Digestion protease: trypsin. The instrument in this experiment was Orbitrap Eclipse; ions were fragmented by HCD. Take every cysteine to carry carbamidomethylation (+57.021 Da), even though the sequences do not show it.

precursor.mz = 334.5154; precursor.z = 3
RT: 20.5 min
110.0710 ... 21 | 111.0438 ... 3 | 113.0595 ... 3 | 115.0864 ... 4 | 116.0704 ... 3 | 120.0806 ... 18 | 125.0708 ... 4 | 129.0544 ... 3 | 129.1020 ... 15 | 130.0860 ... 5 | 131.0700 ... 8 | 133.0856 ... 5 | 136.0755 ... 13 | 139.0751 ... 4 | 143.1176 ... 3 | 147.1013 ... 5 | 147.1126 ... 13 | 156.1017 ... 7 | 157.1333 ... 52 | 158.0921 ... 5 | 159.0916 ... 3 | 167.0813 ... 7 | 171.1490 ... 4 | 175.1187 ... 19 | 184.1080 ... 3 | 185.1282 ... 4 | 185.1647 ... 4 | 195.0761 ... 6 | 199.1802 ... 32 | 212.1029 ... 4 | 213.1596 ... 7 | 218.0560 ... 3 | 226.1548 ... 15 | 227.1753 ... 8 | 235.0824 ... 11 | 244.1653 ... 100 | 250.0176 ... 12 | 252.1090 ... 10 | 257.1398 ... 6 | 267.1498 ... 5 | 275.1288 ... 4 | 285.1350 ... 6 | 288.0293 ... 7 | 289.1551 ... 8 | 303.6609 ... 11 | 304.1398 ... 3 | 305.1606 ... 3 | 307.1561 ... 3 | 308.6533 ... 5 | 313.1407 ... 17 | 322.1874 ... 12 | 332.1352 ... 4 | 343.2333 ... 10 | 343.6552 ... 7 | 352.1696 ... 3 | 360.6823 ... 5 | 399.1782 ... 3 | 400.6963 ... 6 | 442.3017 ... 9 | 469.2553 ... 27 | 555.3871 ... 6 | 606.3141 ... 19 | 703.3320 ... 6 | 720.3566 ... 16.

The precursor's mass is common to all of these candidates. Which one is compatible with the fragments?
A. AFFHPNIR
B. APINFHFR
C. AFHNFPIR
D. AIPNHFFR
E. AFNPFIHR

Answer: D

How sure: 99%
Peak assignments:
175.12 y1
322.19 y2
469.26 y3
606.31 y4
303.66 y4^2
720.36 y5
360.68 y5^2
185.13 b2
158.09 y1-17
305.16 y2-17
703.33 y5-17
352.17 y5-17^2
400.70 y6-17^2
157.13 a2
399.18 int(NHF)
110.07 imm. H
120.08 imm. F